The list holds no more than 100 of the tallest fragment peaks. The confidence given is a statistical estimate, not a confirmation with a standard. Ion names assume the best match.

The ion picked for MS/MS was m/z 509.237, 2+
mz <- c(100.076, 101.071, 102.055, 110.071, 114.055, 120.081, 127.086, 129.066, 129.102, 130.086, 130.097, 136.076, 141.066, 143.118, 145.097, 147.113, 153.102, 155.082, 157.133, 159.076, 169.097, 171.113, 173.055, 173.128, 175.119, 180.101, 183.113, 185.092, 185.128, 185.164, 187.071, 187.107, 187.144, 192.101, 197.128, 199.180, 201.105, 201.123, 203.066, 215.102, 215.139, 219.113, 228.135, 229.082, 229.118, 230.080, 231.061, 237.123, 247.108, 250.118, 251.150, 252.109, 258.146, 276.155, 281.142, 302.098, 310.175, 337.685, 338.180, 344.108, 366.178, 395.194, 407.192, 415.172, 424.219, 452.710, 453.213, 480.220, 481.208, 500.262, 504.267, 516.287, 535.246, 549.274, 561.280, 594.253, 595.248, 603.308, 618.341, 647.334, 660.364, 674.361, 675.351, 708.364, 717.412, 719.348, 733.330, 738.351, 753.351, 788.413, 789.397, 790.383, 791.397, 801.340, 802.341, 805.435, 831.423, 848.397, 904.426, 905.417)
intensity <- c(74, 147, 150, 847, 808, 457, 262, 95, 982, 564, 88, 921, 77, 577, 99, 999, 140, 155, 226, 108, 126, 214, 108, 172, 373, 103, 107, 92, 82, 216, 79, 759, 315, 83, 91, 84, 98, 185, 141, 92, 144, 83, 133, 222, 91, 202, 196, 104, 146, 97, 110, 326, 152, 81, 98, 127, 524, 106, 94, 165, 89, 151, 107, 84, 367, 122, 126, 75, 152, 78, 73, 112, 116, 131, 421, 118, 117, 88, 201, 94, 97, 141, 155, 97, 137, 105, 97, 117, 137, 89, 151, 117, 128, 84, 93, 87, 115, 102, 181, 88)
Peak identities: y1 +K at 147.11, y2 +Y at 310.18, y3 +N at 424.22, y4 +H at 561.28, y4^2 at 281.14, y5 +L at 674.36, y5^2 at 337.69, y6 +D at 789.40, y6^2 at 395.19, y7^2 +D at 452.71, b1 +[+42.0106]-A at 114.06, b2 +D at 229.08, b3 +D at 344.11, b5 +LH at 594.25, y1-H2O at 129.10, y1-NH3 at 130.09, y3-NH3 at 407.19, int(DLH) at 366.18, int(HNY) at 415.17, int(DLHN) at 480.22, Imm-H at 110.07, Imm-Y at 136.08, y7^2 isotope at 453.21
Proposed peptide: [+42.0106]-ADDLHNYK, probability 99%
Mods: acetylation on the N-terminus; Elemental formula: C44H64N12O16; Monoisotopic mass: 1016.4563 Da; Cleavages seen: 7 of 7; Protein: Survival of motor neuron-related-splicing factor 30 (Spf30, Q95RI7); Residues: 2-9; Organism: Drosophila melanogaster; Order not fixed by the main ion series: none

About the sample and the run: Derived from Drosophila melanogaster. The peptides result from digestion with trypsin. Acquisition details: instrument Q Exactive, fragmentation HCD.